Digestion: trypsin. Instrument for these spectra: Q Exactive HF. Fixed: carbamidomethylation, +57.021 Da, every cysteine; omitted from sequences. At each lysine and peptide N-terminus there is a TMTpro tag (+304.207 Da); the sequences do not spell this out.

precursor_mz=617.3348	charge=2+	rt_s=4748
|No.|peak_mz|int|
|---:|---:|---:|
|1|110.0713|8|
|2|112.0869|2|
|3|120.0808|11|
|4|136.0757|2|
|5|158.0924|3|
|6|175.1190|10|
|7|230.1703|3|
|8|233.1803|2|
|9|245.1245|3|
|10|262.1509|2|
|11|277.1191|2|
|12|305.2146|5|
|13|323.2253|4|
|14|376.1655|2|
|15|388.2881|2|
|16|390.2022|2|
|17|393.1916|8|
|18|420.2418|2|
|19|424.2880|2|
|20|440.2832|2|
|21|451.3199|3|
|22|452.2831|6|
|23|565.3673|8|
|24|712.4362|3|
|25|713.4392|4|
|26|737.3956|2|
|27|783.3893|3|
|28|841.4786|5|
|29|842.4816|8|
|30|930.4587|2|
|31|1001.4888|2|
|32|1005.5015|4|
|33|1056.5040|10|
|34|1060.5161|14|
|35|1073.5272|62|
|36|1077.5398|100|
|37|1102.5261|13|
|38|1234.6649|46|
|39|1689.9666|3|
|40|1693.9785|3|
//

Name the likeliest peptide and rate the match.
FLFEMSR [confident, 99%]

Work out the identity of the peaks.
112.09 -> imm(R-NH3), 120.08 -> imm(F), 158.09 -> y1-NH3, 175.12 -> y1, 245.12 -> y2-NH3, 262.15 -> y2, 305.21 -> cleaved tag, 376.17 -> y3-NH3, 393.19 -> y3, 424.29 -> a1, 452.28 -> b1, 565.37 -> b2, 712.44 -> b3, 841.48 -> b4

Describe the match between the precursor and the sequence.
Since the calculated m/z is 617.3347, the error works out to +0.2 ppm.

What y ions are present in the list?
y1, y2 and y3.

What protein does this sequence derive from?
Disheveled-associated activator of morphogenesis 1 (Daam1, A0A8I6GM04), residues 760 to 766.

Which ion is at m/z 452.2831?
The m/z 452.2831 peak is b1, meaning the first residue (F), charge 1+.